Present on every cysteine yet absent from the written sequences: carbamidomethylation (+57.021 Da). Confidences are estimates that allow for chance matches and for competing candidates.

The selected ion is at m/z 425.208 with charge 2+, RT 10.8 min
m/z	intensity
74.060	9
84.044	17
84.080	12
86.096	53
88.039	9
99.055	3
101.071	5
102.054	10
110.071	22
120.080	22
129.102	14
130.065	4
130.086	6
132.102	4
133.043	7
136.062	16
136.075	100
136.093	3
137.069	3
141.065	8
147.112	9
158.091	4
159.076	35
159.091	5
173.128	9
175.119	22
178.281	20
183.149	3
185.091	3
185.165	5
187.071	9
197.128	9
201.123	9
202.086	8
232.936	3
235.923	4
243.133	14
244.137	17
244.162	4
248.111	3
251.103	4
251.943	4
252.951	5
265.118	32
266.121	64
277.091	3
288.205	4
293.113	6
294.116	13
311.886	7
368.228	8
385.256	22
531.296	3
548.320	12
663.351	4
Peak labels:
m/z 175.119: y1 +R
m/z 288.205: y2 +L
m/z 385.256: y3 +P
m/z 548.320: y4 +Y
m/z 663.351: y5 +D
m/z 187.071: b2 +DA
m/z 158.091: y1-NH3
m/z 368.228: y3-NH3
m/z 531.296: y4-NH3
m/z 88.039: a1
m/z 159.076: a2
m/z 86.096: immonium L/I
m/z 136.075: immonium Y
Leading candidate: DADYPLR
Match confidence: near certain
Formula: C37H56N10O13
Theoretical neutral mass: 848.4028 Da
Explained intensity: 40%
Bonds covered: 5 of 6
Organism: Homo sapiens
Measured neutral mass: 848.401 Da
Cleavage: one end was not made by the enzyme

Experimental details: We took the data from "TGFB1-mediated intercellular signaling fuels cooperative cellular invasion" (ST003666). Source organism: Homo sapiens. Conditioned media from leader and follower cultures; label-free LC-MS/MS proteomics on Orbitrap Fusion Lumos, searched against human UniProtKB/Swiss-Prot. The sample: material: conditioned medium; strain: leader subpopulation. Digestion: trypsin. The peptide ions were fragmented by HCD; the mass spectrometer was Thermo Orbitrap Fusion Lumos Tribrid.